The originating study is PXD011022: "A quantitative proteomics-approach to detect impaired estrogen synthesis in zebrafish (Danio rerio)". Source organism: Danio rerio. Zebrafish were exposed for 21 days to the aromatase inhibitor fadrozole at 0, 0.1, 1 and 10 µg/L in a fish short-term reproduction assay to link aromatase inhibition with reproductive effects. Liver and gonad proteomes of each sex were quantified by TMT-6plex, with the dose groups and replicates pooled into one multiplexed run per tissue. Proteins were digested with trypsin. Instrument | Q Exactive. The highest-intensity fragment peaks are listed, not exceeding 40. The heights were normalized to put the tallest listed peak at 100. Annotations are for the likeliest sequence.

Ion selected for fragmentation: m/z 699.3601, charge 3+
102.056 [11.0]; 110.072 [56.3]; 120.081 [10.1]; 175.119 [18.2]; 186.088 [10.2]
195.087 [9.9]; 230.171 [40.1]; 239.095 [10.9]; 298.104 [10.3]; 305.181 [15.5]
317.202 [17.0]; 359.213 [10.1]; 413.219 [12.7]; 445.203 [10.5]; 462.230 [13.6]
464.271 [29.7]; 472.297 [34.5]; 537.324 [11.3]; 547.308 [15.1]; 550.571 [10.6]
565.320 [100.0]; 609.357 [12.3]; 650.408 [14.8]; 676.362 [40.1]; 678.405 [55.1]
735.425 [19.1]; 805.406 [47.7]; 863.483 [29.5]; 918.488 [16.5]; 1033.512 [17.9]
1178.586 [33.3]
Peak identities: [(175.119, "y1"), (462.230, "y4"), (676.362, "y6"), (805.406, "y7"), (918.488, "y8"), (1033.512, "y9"), (317.202, "b1"), (464.271, "b2"), (565.320, "b3"), (678.405, "b4"), (735.425, "b5"), (863.483, "b6"), (1178.586, "b9"), (445.203, "y4-NH3"), (547.308, "b3-H2O"), (537.324, "a3"), (650.408, "a4"), (186.088, "internal GQ"), (102.056, "Imm-E"), (120.081, "Imm-F"), (230.171, "tag ion")]
Best match: [+229.1629]-SFTIGQEADIETLTGER
P(correct): 99%
Modifications: a TMT 6/10/11-plex tag on the N-terminus
Mass error: -2.5 ppm
Backbone bonds with an ion: 12 of 16
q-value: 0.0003
Protein match: Fatty acid binding protein 1-B.1 (fabp1b.1, Q4VBT1)
Protein positions: 62-78
Organism: Danio rerio